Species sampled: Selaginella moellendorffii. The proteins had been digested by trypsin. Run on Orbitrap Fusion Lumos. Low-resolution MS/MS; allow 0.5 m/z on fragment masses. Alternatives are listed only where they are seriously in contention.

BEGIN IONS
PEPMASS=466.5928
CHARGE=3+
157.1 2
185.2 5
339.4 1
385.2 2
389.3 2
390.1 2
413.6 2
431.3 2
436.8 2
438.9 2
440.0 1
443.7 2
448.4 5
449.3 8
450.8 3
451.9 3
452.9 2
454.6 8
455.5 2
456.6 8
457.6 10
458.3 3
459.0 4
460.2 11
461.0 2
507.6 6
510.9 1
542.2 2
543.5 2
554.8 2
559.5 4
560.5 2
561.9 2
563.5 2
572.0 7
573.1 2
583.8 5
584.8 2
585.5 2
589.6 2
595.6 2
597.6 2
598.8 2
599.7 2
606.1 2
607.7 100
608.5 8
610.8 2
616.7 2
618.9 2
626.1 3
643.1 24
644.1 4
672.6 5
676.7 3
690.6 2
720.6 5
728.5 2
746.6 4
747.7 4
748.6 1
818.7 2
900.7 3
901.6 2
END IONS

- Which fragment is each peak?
  450.8 is y8²⁺, 507.6 is y9²⁺, 572.0 is y10²⁺, 607.7 is y11²⁺, 643.1 is y12²⁺, 185.2 is b2, 385.2 is b4

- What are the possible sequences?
  LAAELPIFMAHGK (prob. 0.99)

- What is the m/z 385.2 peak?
  For m/z 385.2, the assignment is b4: the first 4 residues (LAAE), charge 1+.

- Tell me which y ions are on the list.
  y8, y9, y10, y11 and y12.

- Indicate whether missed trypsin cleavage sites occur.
  No missed sites.

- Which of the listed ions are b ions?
  b2 and b4.